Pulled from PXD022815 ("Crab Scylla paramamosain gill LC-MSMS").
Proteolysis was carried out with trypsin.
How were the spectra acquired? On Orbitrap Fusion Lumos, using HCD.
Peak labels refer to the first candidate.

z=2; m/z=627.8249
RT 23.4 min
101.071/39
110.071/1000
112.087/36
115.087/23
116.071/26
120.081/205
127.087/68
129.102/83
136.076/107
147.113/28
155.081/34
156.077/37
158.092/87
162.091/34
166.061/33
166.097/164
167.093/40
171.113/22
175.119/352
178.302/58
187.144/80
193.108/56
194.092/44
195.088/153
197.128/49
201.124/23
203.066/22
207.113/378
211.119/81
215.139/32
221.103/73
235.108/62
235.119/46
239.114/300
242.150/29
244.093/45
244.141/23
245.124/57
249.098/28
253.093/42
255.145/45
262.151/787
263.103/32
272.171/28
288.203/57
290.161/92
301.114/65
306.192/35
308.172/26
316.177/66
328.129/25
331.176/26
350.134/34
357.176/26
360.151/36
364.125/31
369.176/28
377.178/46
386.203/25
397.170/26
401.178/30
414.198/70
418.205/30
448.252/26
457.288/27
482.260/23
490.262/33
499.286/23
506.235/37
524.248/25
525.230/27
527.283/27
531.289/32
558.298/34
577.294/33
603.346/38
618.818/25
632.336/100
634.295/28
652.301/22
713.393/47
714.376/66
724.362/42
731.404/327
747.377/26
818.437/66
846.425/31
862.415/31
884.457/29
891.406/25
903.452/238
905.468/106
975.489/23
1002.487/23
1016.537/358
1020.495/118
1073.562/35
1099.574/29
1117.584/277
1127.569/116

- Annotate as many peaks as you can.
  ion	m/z
y1	175.12
y2	262.15
y3	377.18
y4	490.26
y5	603.35
y6	731.40
y7	846.43
y8	903.45
y9	1016.54
y10	1117.58
b2	239.11
b5	524.25
b6	652.30
y1-NH3	158.09
y2-H2O	244.14
y2-NH3	245.12
y3-NH3	360.15
y6-H2O	713.39
y6-NH3	714.38
y10-H2O	1099.57
b2-H2O	221.10
b5-H2O	506.24
b6-H2O	634.30
b7-H2O	747.38
b9-H2O	975.49
a2	211.12
precursor-H2O(2+)	618.82
LG internal	171.11
TL-CO internal	187.14
TL-H2O internal	197.13
DS internal	203.07
TL internal	215.14
QL internal	242.15
DQ internal	244.09
GDQ internal	301.11
DQL internal	357.18
LGDQ internal	414.20
imm(Q)	101.07
imm(H)	110.07
imm(R-NH3)	112.09

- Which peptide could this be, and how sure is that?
  HTLGDQLLDSR - confident

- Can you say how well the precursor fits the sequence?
  Calculated m/z 627.8255 implies an error of -0.9 ppm.

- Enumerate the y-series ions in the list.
  y1, y2, y3, y4, y5, y6, y7, y8, y9 and y10.

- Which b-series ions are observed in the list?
  b2, b5 and b6.